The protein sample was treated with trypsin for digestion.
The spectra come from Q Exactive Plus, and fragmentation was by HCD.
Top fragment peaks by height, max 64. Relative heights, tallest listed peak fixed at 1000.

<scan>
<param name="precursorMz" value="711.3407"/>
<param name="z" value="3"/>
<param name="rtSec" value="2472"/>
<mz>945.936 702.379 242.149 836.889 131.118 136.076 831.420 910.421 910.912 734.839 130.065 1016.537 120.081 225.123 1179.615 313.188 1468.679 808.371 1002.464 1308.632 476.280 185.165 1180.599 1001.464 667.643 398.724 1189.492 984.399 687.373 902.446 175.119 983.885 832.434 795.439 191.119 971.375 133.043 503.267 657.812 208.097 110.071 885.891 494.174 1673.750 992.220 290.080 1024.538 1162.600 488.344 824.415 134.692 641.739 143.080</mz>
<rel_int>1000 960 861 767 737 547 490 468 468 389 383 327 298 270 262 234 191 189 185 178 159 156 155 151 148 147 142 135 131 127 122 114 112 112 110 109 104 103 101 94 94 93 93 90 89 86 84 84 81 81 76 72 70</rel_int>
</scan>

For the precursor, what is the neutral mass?
Using (m/z − 1.00728) × 3, the mass is 2131.000 Da.

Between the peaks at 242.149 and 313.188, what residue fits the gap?
The residue matching the gap of 71.039 is alanine (A), residue mass 71.037.

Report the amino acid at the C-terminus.
Residue: arginine (R).

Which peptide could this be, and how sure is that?
LQAFGFC(+57.02)EYK(+57.02)EPESTLR
Confidence: 85%
Runners-up: something else (prob. 15%)

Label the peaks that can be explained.
imm F at 120.081, imm C(cam) at 133.043, imm Y at 136.076, y1+ at 175.119, b2-NH3+ at 225.123, b2+ at 242.149, internal C(+57.02)E at 290.080, b3+ at 313.188, y4+ at 476.280, y6+ at 702.379, y11++ at 734.839, y12++ at 808.371, y7+ at 831.420, y13++ at 836.889, y14++ at 910.421, y15++ at 945.936, y16-NH3++ at 1001.464, y8+ at 1016.537, y9+ at 1179.615, y10+ at 1308.632, y11+ at 1468.679